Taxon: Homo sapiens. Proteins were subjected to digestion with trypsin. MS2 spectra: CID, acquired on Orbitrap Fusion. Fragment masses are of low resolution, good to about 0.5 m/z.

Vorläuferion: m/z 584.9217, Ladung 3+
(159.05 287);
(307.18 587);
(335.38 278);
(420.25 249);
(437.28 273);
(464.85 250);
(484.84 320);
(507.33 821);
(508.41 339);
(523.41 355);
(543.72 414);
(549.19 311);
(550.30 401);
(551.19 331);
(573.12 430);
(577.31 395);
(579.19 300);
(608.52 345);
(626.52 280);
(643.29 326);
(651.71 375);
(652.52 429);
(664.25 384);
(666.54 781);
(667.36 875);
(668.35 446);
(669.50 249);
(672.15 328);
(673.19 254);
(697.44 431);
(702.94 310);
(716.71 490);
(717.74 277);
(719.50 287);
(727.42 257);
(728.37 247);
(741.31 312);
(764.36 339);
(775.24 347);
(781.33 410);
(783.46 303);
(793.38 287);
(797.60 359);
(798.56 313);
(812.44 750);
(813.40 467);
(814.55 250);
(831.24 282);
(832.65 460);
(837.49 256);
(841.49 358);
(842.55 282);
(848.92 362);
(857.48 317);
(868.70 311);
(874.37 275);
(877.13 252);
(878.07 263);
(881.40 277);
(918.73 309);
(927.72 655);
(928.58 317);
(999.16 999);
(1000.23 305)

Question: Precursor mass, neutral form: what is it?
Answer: Neutral mass: 1751.743 Da; formula: (m/z − 1.00728) × 3.

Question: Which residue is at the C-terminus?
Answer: K, that is, lysine.

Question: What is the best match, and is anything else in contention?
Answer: ADLHIFDC[+57.0215]NC[+57.0215]SIC[+57.0215]K (prob. 0.99)

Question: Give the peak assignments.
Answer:
159.05: a2
307.18: y2
420.25: y3
437.28: b4
507.33: y4
508.41: y4 13C
543.72: b9²⁺
550.30: b5
579.19: precursor-H2O³⁺
667.36: y5
668.35: y5 13C
697.44: b6
727.42: y11²⁺
781.33: y6
812.44: b7
813.40: b7 13C
841.49: y13²⁺

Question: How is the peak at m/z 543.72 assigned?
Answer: m/z: 543.72 | Ion: b9²⁺ | Description: the first 9 residues (ADLHIFDCN), charge 2+

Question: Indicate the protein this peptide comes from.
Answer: Centromere protein V (CENPV, Q7Z7K6), residues 165 to 178.